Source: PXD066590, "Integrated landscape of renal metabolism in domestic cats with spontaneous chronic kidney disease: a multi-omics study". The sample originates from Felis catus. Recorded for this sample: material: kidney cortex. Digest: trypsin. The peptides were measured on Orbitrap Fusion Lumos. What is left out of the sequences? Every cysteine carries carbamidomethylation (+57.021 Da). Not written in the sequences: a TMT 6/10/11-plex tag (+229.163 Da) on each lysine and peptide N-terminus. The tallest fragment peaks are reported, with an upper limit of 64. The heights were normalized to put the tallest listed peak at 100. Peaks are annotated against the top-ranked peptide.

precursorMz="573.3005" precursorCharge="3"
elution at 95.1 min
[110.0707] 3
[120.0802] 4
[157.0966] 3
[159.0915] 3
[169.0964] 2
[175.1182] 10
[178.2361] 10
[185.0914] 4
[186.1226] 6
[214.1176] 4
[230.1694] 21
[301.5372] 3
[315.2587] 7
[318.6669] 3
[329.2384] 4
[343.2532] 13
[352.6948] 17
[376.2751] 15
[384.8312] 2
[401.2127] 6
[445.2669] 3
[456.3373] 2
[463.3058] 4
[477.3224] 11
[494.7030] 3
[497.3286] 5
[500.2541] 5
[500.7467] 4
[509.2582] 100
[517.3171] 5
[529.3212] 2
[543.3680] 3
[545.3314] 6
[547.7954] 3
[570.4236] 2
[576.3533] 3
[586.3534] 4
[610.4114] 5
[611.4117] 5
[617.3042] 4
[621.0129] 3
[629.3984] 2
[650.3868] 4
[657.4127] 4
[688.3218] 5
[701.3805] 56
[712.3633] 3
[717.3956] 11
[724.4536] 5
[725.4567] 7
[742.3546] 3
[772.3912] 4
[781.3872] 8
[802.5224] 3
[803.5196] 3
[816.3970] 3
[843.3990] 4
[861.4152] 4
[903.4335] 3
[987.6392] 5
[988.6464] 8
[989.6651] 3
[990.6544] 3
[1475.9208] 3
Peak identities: 175.12 y1 +R, 401.21 y3 +PE, 352.69 y5^2+ +FR, 509.26 y8^2+ +PSE, 688.32 y11^2+ +WGD, 343.25 b1 +L, 586.35 b3 +WG, 701.38 b4 +D, 772.39 b11^2+, 816.40 y6-NH3, 903.43 y7-NH3, 500.25 y8-H2O^2+, 500.75 y8-NH3^2+, 315.26 a1, 157.10 PS-CO internal, 185.09 PS internal, 617.30 PSEFR internal, 120.08 immonium F, 159.09 immonium W, 230.17 cleaved tag
Peptide candidates:
1. LWGDPSEFRPER | 0.95
PTMs: only the fixed ones
Cleavages seen: 6 of 11
Protein match: Cytochrome P450 1A1 (CYP1A1, Q5KQT7)
Protein positions: 425-436
Stretches of unproven order: W2-G3, P5-E7, F8-R9, P10-E11